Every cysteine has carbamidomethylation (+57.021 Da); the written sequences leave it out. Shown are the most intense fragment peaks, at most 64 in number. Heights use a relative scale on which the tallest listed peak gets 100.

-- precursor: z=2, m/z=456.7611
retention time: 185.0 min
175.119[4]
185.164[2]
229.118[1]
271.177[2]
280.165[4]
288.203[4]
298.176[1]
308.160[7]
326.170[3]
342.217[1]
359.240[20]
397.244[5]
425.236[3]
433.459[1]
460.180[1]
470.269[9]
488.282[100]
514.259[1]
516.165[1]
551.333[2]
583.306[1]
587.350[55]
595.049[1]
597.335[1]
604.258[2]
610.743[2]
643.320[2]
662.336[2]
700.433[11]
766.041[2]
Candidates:
1. [Gln->pyro-Glu]-QTLVEALR	99%
PTMs: cyclisation to pyroglutamate on the N-terminus | Calculated monoisotopic mass: 911.5076 Da | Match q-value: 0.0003 | Source protein: Ribokinase (LOC112284086, A9T794) | Protein positions: 277-284 | Organism: Physcomitrium patens | Observed mass: 911.508 Da | Order not fixed by the main ion series: Q1-T2
Fragment ions:
| m/z | ion |
|---|---|
| 175.12 | y1 |
| 229.12 | int(VE) |
| 271.18 | y2-NH3 |
| 288.20 | y2 |
| 298.18 | a3 |
| 308.16 | b3-H2O |
| 326.17 | b3 |
| 342.22 | y3-NH3 |
| 359.24 | y3 |
| 397.24 | a4 |
| 425.24 | b4 |
| 470.27 | y4-H2O |
| 488.28 | y4 |
| 587.35 | y5 |
| 700.43 | y6 |

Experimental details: Organism of origin: Physcomitrium patens. The protease used was trypsin. Mass spectrometer: LTQ Orbitrap Velos.